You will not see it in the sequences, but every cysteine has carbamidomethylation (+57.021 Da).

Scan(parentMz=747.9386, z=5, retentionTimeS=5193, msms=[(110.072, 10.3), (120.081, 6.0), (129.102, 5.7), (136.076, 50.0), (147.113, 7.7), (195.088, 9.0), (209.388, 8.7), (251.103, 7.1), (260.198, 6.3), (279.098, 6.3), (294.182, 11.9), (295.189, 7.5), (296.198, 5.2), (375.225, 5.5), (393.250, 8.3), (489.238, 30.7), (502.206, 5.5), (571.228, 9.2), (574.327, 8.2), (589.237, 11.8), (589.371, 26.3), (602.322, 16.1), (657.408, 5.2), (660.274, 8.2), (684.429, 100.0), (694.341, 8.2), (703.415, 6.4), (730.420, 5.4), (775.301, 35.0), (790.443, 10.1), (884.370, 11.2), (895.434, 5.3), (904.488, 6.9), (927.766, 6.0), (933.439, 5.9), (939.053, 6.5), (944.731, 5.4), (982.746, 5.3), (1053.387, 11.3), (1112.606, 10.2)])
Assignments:
imm. H	110.072
imm. F	120.081
y1-H2O	129.102
imm. Y	136.076
y1	147.113
b2	195.088
int(SY)	251.103
int(DY)	279.098
y2	294.182
y5++	295.189
int(PVV)	296.198
y3	393.250
b5	502.206
b6-H2O	571.228
b6	589.237
y5	589.371
b7	660.274
y6	703.415
b8	775.301
y7	790.443
y8	904.488
y25+++	933.439
b26+++	944.731
b27+++	982.746
b10	1053.387
Ranked matches:
- HGSYGSADYDYGESGFRHSQHGSVSYNSNPVVFK (highly likely, 90%)
Modifications: none
Theoretical neutral mass: 3734.6411 Da
Source protein: Filaggrin (FLG, P20930)
Protein positions: 3976-4009
Order not fixed by the main ion series: H1-G2, S3-G5, Y11-Y26, P30-V31

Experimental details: Biological source: Homo sapiens. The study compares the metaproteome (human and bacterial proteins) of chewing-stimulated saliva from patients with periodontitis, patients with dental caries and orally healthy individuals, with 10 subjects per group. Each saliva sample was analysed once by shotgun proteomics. Conditions of this sample: material: stimulated saliva; extract: LysC and trypsin digest; method: nano-LC C18 reversed phase, Q Exactive HF, top12 DDA HCD. The protein sample was treated with trypsin for digestion. These are HCD spectra.